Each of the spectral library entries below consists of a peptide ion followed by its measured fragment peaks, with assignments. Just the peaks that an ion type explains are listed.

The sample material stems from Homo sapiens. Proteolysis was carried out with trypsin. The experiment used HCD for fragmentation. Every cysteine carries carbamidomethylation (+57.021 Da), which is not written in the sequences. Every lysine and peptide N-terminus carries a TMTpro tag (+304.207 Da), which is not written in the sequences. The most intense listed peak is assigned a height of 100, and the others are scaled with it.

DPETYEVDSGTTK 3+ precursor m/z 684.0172
> [136.08] 100.0 = Imm-Y
> [215.10] 3.4 = internal-VD
> [237.12] 4.4 = internal-TY-28
> [265.12] 7.5 = internal-TY
> [293.11] 13.9 = internal-YE
> [305.21] 6.6 = intact tag
> [346.72] 5.0 = y4-18(2+)
> [420.24] 48.1 = b1
> [451.32] 33.8 = y1
> [517.30] 4.0 = b2
> [552.37] 28.7 = y2
> [646.34] 31.2 = b3
> [653.42] 12.3 = y3
> [692.43] 6.8 = y4-18
> [710.44] 12.7 = y4
> [729.37] 43.9 = b4-18
> [747.38] 42.0 = b4
> [797.47] 8.1 = y5
> [882.45] 6.0 = a5
> [892.44] 4.0 = b5-18
> [893.44] 4.5 = b5-18 M+1
> [894.48] 6.4 = y6-18
> [910.45] 13.6 = b5
> [912.50] 9.5 = y6
> [1039.49] 20.0 = b6
Probability: 0.99

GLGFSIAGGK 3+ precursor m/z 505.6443
> [115.05] 3.3 = internal-GG
> [120.08] 53.8 = Imm-F
> [157.13] 3.7 = internal-IA-28
> [173.13] 10.0 = internal-SI-28
> [185.13] 2.7 = internal-IA
> [201.12] 5.1 = internal-SI
> [226.16] 4.0 = y1(2+)
> [254.67] 6.1 = y2(2+)
> [305.22] 6.7 = intact tag
> [362.24] 12.7 = b1
> [447.32] 5.2 = a2
> [451.32] 16.3 = y1
> [475.32] 31.5 = b2
> [508.34] 29.9 = y2
> [532.34] 69.7 = b3
> [565.36] 100.0 = y3
> [636.40] 50.5 = y4
> [651.41] 17.9 = a4
> [679.41] 49.8 = b4
> [738.45] 13.0 = a5
> [748.43] 86.6 = b5-18
> [766.44] 87.3 = b5
> [851.53] 3.3 = a6
> [861.52] 2.8 = b6-18
> [879.52] 3.5 = b6
Probability: 0.99

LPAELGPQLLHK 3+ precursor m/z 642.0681
> [110.07] 29.0 = Imm-H
> [155.08] 11.0 = internal-GP
> [169.10] 5.9 = internal-PA
> [198.12] 5.7 = internal-PQ-28
> [226.12] 39.0 = internal-PQ
> [283.14] 18.8 = internal-GPQ
> [294.69] 39.6 = y2(2+)
> [298.14] 14.1 = internal-PAE
> [305.22] 24.6 = intact tag
> [339.20] 11.8 = internal-PQL
> [351.24] 6.5 = y3(2+)
> [390.30] 24.2 = a1
> [396.22] 8.4 = internal-LGPQ
> [418.30] 100.0 = b1
> [451.32] 75.8 = y1
> [520.33] 11.6 = y6(2+)
> [548.84] 9.4 = y7(2+)
> [586.39] 23.1 = b3
> [588.38] 97.5 = y2
> [687.44] 9.6 = a4
> [701.46] 40.2 = y3
> [715.43] 87.7 = b4
> [753.95] 14.7 = y11(2+)
> [814.55] 15.4 = y4
> [828.52] 50.3 = b5
> [867.53] 6.5 = b6-18
> [885.54] 88.1 = b6
> [925.58] 6.4 = y5-17
> [1039.66] 9.9 = y6
> [1096.68] 11.5 = y7
> [1110.65] 12.2 = b8
> [1506.89] 5.8 = y11
Probability: 0.99

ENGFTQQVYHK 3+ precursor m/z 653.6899
> [110.07] 57.2 = Imm-H
> [120.08] 53.0 = Imm-F
> [136.08] 21.9 = Imm-Y
> [230.11] 24.1 = internal-TQ
> [257.12] 9.4 = internal-QQ
> [294.69] 40.8 = y2(2+)
> [301.13] 11.0 = internal-YH
> [305.22] 24.7 = intact tag
> [376.23] 8.4 = y3(2+)
> [434.26] 21.0 = b1
> [451.32] 100.0 = y1
> [548.30] 16.3 = b2
> [588.38] 67.0 = y2
> [605.32] 57.8 = b3
> [751.44] 51.9 = y3
> [835.43] 11.3 = b5-18
> [850.51] 15.4 = y4
> [853.44] 39.2 = b5
> [981.49] 21.1 = b6
> [1109.55] 18.4 = b7
> [1110.56] 21.3 = b7 M+1
Probability: 0.99

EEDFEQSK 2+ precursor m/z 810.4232
> [120.08] 39.2 = Imm-F
> [305.21] 65.2 = intact tag
> [434.26] 46.2 = b1
> [451.32] 90.8 = y1
> [538.35] 55.3 = y2
> [666.41] 37.8 = y3
> [678.33] 100.0 = b3
> [795.45] 26.2 = y4
> [825.39] 28.2 = b4
> [942.52] 24.0 = y5
> [954.44] 60.2 = b5
Probability: 0.99

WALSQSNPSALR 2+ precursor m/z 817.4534
> [175.12] 88.1 = y1
> [256.13] 13.3 = internal-PSA
> [305.22] 42.3 = intact tag
> [463.30] 44.9 = a1
> [491.29] 72.0 = b1
> [526.30] 34.1 = y5-17
> [543.32] 54.6 = y5
> [562.33] 60.2 = b2
> [640.34] 24.3 = y6-17
> [657.37] 16.0 = y6
> [675.42] 46.0 = b3
> [744.39] 18.3 = y7
> [762.45] 21.9 = b4
> [872.46] 17.2 = y8
> [890.51] 16.2 = b5
> [959.49] 60.1 = y9
> [977.54] 16.5 = b6
> [1072.57] 48.3 = y10
> [1091.58] 32.0 = b7
> [1143.61] 100.0 = y11
Probability: 0.99